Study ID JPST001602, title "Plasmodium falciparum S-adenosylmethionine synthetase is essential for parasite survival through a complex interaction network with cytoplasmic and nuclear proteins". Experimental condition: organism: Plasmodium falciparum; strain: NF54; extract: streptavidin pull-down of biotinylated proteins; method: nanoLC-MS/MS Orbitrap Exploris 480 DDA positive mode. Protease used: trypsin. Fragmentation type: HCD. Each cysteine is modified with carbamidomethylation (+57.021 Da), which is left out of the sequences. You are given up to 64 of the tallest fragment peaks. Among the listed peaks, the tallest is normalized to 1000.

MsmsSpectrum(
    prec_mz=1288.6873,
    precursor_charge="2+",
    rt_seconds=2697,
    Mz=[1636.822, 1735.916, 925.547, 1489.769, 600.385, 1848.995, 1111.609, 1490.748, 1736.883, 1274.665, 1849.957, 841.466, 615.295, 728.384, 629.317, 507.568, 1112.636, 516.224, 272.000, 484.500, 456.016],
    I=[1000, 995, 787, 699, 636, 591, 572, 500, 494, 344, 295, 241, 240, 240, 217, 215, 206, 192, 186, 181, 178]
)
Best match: LTEGDIVIVFSQYGEPIDVNLVR [strong, 90%]
Mods: none | Matched intensity: 72% | Backbone bonds with an ion: 10 of 22 | Residues the ladder does not order: L1-D5, S11-Q12, G14-E15, P16-D18, V19-R23
Explained peaks: {"516.224": "b(5)", "600.385": "y(5)", "629.317": "b(6)", "728.384": "b(7)", "841.466": "b(8)", "925.547": "y(8)", "1111.609": "y(10)", "1274.665": "y(11)", "1489.769": "y(13)", "1636.822": "y(14)", "1735.916": "y(15)", "1848.995": "y(16)"}